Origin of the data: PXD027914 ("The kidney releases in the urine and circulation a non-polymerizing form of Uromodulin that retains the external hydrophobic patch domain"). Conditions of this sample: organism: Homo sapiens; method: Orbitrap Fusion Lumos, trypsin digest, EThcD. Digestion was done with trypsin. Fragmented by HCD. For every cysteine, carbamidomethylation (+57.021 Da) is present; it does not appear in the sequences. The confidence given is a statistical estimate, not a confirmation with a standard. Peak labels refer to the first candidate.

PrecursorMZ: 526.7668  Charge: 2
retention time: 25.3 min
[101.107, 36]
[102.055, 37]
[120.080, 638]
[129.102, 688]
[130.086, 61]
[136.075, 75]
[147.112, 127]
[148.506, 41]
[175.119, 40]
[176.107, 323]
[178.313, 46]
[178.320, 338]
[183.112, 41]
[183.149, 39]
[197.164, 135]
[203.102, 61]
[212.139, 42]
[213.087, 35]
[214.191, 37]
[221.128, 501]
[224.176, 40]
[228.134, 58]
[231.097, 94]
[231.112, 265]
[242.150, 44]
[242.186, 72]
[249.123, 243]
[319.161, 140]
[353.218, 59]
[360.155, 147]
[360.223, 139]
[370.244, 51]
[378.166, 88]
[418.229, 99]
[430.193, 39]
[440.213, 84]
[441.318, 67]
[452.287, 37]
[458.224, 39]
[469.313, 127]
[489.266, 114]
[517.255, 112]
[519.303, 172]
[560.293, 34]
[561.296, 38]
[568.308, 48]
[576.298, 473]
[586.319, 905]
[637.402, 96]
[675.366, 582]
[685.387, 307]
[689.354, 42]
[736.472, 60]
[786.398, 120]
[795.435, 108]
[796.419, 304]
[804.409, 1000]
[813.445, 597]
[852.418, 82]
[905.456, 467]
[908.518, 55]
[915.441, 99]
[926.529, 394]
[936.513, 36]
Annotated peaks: y1+ (147.112), y4+ (360.223), y5+ (489.266), y6+ (576.298), y7+ (675.366), y8+ (804.409), y9+ (905.456), b2+ (249.123), b3+ (378.166), y1-H2O+ (129.102), y1-NH3+ (130.086), y8-H2O+ (786.398), b2-H2O+ (231.112), b3-H2O+ (360.155), a2+ (221.128), TE-CO internal (203.102), TE-H2O internal (213.087), TE internal (231.097), K immonium (101.107), E immonium (102.055), F immonium (120.080)
Possible identities:
- FTEVSEGGVK: 99%
Elemental formula: C46H73N11O17; Share of listed intensity explained: 51%; Bonds covered: 7 of 9; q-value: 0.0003; Measured neutral mass: 1051.519 Da